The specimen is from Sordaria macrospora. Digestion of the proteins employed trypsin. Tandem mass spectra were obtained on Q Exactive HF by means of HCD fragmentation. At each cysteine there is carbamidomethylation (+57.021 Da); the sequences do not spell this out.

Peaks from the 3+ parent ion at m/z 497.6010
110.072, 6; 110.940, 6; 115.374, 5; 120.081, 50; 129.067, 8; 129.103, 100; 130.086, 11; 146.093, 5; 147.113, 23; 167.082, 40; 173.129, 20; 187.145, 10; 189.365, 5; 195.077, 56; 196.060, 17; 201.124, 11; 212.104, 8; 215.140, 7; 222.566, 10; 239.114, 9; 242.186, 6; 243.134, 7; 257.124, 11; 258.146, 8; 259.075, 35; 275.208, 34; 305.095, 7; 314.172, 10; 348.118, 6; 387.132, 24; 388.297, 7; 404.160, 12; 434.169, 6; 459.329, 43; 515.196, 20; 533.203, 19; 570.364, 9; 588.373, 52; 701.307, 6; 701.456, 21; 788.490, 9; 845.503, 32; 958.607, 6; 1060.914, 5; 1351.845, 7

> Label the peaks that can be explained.
y1-H2O 129.103
y5 588.373
y4 459.329
b2-H2O 259.075
y2 275.208
y8 845.503
b3-H2O 387.132
y1 147.113
y6 701.456
b4-H2O 515.196
int(SL-CO) 173.129
b4 533.203
int(M[Oxidation]QQ) 404.160
int(QQ) 257.124
int(SL) 201.124
y1-NH3 130.086
int(LEA) 314.172
y5-H2O 570.364
y7 788.490
int(LGS) 258.146
y3 388.297
int(LE-CO) 215.140
int(LE) 243.134
int(LK) 242.186

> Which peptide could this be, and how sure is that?
EM[Oxidation]QQLGSLEALKK
Match confidence: confident

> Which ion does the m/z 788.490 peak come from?
The ion at m/z 788.490 is y7, corresponding to the last 7 residues (SLEALKK), charge 1+.